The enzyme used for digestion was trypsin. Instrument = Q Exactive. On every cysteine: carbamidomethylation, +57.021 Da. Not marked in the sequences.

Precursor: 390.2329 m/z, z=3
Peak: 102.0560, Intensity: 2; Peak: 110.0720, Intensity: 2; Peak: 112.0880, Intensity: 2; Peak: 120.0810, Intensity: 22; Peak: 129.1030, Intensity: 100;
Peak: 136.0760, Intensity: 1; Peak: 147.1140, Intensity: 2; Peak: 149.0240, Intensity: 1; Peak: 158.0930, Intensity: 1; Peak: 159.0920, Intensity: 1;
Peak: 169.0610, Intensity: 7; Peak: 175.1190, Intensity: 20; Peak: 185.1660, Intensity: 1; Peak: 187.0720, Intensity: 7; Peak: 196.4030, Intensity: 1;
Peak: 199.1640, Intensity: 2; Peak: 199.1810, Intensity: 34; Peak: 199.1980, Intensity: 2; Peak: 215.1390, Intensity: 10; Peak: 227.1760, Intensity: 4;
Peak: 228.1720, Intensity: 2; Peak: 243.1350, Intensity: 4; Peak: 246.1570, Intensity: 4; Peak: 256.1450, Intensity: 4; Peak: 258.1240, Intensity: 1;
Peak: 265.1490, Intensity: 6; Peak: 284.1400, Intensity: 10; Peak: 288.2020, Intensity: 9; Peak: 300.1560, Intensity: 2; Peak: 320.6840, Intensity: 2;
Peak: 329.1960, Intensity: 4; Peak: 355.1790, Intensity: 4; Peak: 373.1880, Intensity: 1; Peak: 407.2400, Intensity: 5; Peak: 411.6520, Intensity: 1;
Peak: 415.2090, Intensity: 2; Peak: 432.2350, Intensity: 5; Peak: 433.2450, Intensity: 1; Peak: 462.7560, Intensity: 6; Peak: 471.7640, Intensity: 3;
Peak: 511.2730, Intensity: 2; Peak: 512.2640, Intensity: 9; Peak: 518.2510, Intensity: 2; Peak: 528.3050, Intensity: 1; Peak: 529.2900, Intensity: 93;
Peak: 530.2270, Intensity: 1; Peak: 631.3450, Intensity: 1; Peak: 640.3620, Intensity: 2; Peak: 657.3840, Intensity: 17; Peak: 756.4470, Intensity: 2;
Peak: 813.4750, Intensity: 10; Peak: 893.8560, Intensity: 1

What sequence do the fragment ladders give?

The uncharged mass of the precursor at m/z 390.2329 (3+) is 1167.677 Da.

y ions in order from the C-terminus, measured from water plus a proton (19.018):
y1 175.1190: +156.1012 = R
y2 246.1570: +71.0380 = A
y3 432.2350: +186.0780 = W
y4 529.2900: +97.0550 = P
y5 657.3840: +128.0940 = K
y6 756.4470: +99.0630 = V
y7 813.4750: +57.0280 = G
End of the y ladder to MH+: 355.21 = unidentified residues

The steps fix <gap 355.21>GVKPWAR, where a mass stands for residues that they leave open.

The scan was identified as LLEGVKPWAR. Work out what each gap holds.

LLE accounts for the 355.21 gap (calc. 355.211).
Its calculated mass is 1167.676 Da, and the precursor gives 1167.677.

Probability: 99%
Peak annotations: {"y1": 175.1190, "y2": 246.1570, "y3": 432.2350, "y4": 529.2900, "y4(2+)": 265.1490, "y5": 657.3840, "y5(2+)": 329.1960, "y6": 756.4470, "y7": 813.4750, "y7(2+)": 407.2400, "y8(2+)": 471.7640, "y9(2+)": 528.3050, "b2": 227.1760, "y1-NH3": 158.0930, "y3-NH3": 415.2090, "y4-NH3": 512.2640, "y5-NH3": 640.3620, "y5-NH3(2+)": 320.6840, "y8-H2O(2+)": 462.7560, "a2": 199.1810, "int(EG-H2O)": 169.0610, "int(EG)": 187.0720, "int(LE-CO)": 215.1390, "int(VK)": 228.1720, "int(LE)": 243.1350, "int(PW-CO)": 256.1450, "int(WA)": 258.1240, "int(PW)": 284.1400, "int(LEG)": 300.1560, "int(PWA)": 355.1790, "immonium E": 102.0560, "immonium R-NH3": 112.0880, "immonium W": 159.0920}